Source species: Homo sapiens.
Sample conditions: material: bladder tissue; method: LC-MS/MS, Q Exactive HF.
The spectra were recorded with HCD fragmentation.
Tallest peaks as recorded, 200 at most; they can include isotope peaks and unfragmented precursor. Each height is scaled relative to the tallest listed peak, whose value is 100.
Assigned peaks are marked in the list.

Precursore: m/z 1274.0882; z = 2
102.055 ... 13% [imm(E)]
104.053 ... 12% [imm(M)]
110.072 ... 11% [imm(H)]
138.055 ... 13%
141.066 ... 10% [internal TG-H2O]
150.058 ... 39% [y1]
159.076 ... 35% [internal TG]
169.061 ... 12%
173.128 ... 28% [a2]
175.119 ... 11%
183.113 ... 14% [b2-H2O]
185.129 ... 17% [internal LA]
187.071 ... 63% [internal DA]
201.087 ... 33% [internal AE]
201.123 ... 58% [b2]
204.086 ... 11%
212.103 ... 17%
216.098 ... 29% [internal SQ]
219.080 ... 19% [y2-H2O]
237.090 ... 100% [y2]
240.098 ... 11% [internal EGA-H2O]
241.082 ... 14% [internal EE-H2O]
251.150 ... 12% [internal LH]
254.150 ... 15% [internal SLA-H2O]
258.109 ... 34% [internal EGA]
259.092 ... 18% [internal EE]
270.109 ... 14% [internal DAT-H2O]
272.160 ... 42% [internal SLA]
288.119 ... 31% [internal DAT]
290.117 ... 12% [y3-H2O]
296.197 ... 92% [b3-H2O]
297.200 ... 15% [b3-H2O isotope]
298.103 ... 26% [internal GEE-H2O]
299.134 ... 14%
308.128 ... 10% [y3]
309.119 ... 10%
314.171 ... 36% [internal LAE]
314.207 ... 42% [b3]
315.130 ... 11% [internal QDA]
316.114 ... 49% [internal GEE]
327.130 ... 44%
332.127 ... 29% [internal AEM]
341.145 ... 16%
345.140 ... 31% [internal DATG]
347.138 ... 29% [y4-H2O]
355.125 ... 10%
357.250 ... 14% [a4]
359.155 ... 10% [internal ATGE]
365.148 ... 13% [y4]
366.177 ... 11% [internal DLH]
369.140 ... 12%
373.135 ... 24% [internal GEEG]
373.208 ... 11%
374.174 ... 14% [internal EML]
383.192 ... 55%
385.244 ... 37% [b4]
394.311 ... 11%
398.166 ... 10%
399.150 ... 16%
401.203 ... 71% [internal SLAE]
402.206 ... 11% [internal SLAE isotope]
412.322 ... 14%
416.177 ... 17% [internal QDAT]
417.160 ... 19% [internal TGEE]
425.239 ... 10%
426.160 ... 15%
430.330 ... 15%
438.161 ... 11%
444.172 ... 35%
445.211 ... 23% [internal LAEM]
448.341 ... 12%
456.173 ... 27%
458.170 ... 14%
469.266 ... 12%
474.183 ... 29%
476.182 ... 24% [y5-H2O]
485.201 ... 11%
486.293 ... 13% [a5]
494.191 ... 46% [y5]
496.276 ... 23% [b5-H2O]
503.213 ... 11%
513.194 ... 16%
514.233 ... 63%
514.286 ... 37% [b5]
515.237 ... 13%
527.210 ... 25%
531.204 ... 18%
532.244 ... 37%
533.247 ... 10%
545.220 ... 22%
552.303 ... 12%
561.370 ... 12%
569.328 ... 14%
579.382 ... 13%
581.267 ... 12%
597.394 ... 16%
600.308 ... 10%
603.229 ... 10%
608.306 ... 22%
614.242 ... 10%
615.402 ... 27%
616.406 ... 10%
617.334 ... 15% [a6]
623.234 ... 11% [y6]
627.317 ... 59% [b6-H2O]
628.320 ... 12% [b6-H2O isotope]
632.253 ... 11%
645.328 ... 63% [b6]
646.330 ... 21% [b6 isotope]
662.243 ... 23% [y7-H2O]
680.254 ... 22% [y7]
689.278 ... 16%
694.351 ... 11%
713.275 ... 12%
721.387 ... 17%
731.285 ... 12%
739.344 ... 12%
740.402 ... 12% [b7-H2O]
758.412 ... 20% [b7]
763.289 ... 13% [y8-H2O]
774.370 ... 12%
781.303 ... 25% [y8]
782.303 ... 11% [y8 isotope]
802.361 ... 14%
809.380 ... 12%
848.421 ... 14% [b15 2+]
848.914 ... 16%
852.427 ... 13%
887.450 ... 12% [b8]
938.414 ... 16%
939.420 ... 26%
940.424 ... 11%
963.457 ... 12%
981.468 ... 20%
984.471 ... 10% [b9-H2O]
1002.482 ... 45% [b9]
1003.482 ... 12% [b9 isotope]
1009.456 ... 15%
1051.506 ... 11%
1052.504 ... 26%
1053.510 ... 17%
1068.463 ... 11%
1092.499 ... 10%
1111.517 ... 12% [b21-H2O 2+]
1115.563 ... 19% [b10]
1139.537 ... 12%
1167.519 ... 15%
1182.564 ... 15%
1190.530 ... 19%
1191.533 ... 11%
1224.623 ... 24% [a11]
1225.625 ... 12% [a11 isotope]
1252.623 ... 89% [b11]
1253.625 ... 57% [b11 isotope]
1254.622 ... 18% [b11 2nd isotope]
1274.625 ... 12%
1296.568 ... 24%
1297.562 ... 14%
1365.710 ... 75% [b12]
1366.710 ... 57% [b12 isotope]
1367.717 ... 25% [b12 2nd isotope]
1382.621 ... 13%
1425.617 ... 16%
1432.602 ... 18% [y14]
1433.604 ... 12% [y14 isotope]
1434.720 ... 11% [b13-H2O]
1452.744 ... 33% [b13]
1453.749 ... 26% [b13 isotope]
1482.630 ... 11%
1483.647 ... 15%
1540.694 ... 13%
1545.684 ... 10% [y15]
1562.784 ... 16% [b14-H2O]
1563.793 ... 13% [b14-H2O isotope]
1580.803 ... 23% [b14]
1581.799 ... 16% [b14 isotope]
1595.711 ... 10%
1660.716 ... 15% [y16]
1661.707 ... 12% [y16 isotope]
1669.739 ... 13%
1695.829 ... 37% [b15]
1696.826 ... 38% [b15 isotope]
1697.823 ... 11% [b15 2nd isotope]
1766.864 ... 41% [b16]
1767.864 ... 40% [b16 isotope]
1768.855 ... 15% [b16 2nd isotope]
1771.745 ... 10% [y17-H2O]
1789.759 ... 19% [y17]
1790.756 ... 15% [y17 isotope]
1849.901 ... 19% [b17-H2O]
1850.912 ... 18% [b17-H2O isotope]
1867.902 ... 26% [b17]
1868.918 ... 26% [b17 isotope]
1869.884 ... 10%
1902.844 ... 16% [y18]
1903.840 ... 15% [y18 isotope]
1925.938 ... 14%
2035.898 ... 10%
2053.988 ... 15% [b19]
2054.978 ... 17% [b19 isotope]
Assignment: ISLAEMLEDLHISQDATGEEGASM [0.99]
Monoisotopic mass: 2546.1516 Da
Bond coverage: 22 of 23
Species: Homo sapiens